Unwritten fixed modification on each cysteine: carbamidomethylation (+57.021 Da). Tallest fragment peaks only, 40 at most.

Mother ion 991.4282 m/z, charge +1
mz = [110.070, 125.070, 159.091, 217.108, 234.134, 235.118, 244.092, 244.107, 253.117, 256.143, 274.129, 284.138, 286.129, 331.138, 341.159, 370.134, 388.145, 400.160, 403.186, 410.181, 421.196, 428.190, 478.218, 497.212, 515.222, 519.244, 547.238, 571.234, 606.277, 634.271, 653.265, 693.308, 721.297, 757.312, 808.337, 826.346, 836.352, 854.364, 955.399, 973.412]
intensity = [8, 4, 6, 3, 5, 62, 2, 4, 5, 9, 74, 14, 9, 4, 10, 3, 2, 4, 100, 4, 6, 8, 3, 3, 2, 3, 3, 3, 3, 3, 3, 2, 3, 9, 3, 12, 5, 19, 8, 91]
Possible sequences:
1. HPWGSSSSF [99%]
Modifications: none
Formula: C45H58N12O14
Monoisotopic mass: 990.4195 Da
Precursor error: +1.4 ppm
From protein: Interleukin-27 subunit beta (EBI3, Q14213)
Measured neutral mass: 990.421 Da
Assigned peaks:
imm. H 110.07
imm. W 159.09
b(2) 235.12
int(WG) 244.11
y(2) 253.12
int(PW-28) 256.14
int(PW) 284.14
int(WGS) 331.14
int(PWG) 341.16
b(3) 421.20
int(PWGS) 428.19
b(4) 478.22
int(PWGSS) 515.22
b(5)-18 547.24
y(6) 571.23
b(6)-18 634.27
b(7)-18 721.30
y(7) 757.31
b(8)-18 808.34
b(8) 826.35
y(8)-18 836.35
y(8) 854.36
precursor-18 973.41

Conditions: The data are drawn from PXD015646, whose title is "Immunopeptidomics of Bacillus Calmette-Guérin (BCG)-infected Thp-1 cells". PMA-differentiated THP-1 cells infected with BCG-GFP; lysis, immunoprecipitation with W6/32 (HLA class I), acid elution, RP-HPLC cleanup into two pooled fractions (odd/even); nanoLC-MS/MS on Orbitrap Fusion Lumos, HCD, searched with no enzyme specificity. The sample: organism: Homo sapiens infected with Mycobacterium bovis BCG; strain: THP-1; material: macrophage-like cells (PMA-differentiated); treatment: infection with BCG-GFP; extract: HLA class I-bound peptides (W6/32 immunoprecipitation); fraction: pooled odd HPLC fractions. Keep in mind that nobody digested this sample with a protease before measuring it. The mass spectrometer was Orbitrap Fusion Lumos.